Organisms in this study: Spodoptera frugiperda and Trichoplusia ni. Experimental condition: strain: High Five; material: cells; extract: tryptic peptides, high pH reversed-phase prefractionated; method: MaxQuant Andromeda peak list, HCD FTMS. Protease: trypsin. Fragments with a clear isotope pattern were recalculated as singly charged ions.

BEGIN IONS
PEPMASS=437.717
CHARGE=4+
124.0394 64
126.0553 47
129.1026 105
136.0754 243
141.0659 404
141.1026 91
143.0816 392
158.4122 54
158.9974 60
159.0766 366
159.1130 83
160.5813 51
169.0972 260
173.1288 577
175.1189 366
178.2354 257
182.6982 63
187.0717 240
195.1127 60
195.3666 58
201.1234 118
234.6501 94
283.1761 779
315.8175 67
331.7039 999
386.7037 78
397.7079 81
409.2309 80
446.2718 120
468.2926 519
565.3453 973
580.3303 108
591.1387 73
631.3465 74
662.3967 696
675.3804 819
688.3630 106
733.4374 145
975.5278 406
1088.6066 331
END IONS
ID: GEGEDTALSVSHRPHR, probability 90%
Monoisotopic mass: 1746.8398 Da
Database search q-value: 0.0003
Precursor neutral mass: 1746.839 Da
What each peak is: 159.0766 -> a2, 175.1189 -> y1, 187.0717 -> b2, 386.7037 -> y6-NH3²⁺, 409.2309 -> y3, 580.3303 -> y10²⁺, 688.3630 -> y12²⁺, 975.5278 -> y8, 1088.6066 -> y9